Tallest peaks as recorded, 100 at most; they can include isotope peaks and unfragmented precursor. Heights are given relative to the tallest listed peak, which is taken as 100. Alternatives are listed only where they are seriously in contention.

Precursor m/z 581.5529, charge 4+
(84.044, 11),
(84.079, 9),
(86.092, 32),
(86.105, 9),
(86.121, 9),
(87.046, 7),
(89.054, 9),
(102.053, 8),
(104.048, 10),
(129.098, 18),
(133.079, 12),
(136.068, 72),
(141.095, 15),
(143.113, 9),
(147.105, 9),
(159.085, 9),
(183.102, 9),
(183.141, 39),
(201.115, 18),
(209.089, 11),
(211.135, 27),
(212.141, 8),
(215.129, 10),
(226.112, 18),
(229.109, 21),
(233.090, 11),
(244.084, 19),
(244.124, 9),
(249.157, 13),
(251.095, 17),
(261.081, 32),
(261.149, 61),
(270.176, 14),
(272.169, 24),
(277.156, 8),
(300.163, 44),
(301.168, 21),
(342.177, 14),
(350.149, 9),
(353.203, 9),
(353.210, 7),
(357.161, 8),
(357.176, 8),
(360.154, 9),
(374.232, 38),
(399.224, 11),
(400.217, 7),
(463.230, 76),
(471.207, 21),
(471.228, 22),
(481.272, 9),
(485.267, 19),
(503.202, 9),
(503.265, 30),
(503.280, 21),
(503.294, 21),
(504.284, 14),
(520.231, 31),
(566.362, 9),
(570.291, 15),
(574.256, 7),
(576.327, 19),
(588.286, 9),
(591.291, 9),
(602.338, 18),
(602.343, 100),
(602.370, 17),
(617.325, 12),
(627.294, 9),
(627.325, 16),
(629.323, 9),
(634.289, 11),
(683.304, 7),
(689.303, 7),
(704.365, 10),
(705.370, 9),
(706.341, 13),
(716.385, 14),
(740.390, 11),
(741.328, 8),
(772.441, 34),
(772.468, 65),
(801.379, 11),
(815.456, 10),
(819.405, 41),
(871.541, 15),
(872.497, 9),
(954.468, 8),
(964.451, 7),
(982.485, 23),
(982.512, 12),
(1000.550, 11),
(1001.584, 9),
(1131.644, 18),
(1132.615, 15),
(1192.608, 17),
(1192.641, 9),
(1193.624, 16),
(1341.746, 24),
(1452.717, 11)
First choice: IWYLQDYPLMEVGIVELNK
Match confidence: 99%
PTMs: none
Molecular formula: C110H167N23O30S
Theoretical neutral mass: 2322.1970 Da
Error: -6.2 ppm
Matched intensity: 47%
Protein's organism: Helicobacter pylori
Neutral mass: 2322.182 Da
Residues whose order the peaks leave open: I1-W2, P8-L9, G13-I14, N18-K19
Fragment assignments:
84.04  immonium E-H2O
84.08  immonium K-NH3
102.05  immonium E
244.12  y2-NH3
261.15  y2
272.17  a2
300.16  b2
301.17  b2 M+1
357.18  int LQD
360.15  int MEV
374.23  y3
399.22  int EVGI
463.23  b3
471.23  int PLME
485.27  y4-H2O
503.28  y4
504.28  y4 M+1
570.29  int PLMEV
576.33  b4
591.29  int WYLQ
602.34  y5
627.33  int PLMEVG
704.37  b5
772.47  y7
801.38  b6-H2O
819.41  b6
871.54  y8
954.47  a7
964.45  b7-H2O
982.49  b7
1000.55  y9
1131.64  y10
1192.61  b9
1193.62  b9 M+1
1341.75  y12
1452.72  b11

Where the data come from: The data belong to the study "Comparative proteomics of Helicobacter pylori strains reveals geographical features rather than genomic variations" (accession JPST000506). Recorded for this sample: organism: Helicobacter pylori. Proteins were digested with trypsin.